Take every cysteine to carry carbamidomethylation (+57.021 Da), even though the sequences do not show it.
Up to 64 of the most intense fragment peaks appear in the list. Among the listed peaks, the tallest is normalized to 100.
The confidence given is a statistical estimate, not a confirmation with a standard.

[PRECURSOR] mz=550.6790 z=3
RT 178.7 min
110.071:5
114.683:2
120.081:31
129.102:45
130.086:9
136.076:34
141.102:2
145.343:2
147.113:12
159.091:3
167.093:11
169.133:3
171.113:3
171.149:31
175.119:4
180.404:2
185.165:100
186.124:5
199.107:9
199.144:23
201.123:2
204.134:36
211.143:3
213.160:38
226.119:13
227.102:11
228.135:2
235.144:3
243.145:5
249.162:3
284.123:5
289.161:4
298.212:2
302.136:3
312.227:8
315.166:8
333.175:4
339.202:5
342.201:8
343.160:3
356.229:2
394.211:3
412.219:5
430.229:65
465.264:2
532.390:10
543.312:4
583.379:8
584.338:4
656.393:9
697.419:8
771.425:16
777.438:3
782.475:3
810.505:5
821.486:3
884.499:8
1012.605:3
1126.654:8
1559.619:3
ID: LVVVLNKIDLLPEGK (99%)
Modified residues: none
Formula: C77H136N18O21
Calculated mass: 1649.0127 Da
Cleavages seen: 12 of 14
Source protein: Selenocysteine-specific elongation factor (EEFSEC, P57772)
Neutral mass: 1649.015 Da
Residues whose order the peaks leave open: L1-V2, V4-L5
Fragment matches:
129.102 y1-H2O
130.086 y1-NH3
147.113 y1
167.093 y3(2+)
171.149 internal VV-CO
185.165 a2
186.124 y2-H2O
199.107 internal PE-CO
199.144 internal VV
204.134 y2
211.143 internal LP
213.160 b2
227.102 internal PE
228.135 internal LN
243.145 internal NK
284.123 internal PEG
298.212 internal VVV
312.227 b3
315.166 y3-H2O
333.175 y3
342.201 internal IDL
356.229 internal LNK
412.219 y4-H2O
430.229 y4
543.312 y5
656.393 y6
771.425 y7
884.499 y8
1012.605 y9
1126.654 y10

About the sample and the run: The biological material was derived from Homo sapiens. Conditions of this sample: material: peripheral blood mononuclear cells; treatment: inflammatory stimulation; extract: cytoplasmic protein fraction; method: Q Exactive, shotgun LC-MS/MS. Proteolysis: trypsin. The fragments were produced by HCD.